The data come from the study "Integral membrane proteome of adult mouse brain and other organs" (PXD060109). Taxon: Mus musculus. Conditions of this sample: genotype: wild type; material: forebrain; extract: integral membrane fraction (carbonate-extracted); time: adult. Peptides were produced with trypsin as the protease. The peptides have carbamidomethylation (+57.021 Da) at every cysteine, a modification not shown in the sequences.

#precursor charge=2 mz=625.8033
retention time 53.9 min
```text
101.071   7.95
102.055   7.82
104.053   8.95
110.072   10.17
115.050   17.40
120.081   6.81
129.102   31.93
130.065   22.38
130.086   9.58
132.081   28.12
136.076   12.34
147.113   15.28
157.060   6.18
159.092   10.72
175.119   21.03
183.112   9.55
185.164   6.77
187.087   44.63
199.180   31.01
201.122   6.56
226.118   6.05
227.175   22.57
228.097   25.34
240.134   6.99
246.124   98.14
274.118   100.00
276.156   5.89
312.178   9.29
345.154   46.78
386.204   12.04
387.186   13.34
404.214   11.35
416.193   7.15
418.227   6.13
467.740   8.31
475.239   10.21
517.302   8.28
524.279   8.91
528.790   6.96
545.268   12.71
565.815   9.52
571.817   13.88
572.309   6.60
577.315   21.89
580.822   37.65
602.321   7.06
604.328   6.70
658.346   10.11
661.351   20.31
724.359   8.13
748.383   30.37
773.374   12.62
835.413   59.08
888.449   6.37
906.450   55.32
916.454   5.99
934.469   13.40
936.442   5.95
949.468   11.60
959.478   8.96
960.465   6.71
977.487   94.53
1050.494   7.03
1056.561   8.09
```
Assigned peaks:
274.118 b2
246.124 a2
977.487 y10
835.413 y8
906.450 y9
345.154 b3
129.102 y1-H2O
748.383 y7
661.351 y6
147.113 y1
387.186 y3-NH3
386.204 y3-H2O
404.214 y3
159.092 imm. W
130.086 y1-NH3
183.112 SL-H2O internal
959.478 y10-H2O
517.302 y4
101.071 imm. Q
102.055 imm. E
416.193 b4
960.465 y10-NH3
604.328 y5
201.122 SL internal
888.449 y9-H2O
276.156 y2
Possible peptides:
  SWAASSGSLQEK - confident, 99%
Calculated mass: 1249.5939 Da | Protein's organism: Mus musculus | Order not fixed by the main ion series: S1-W2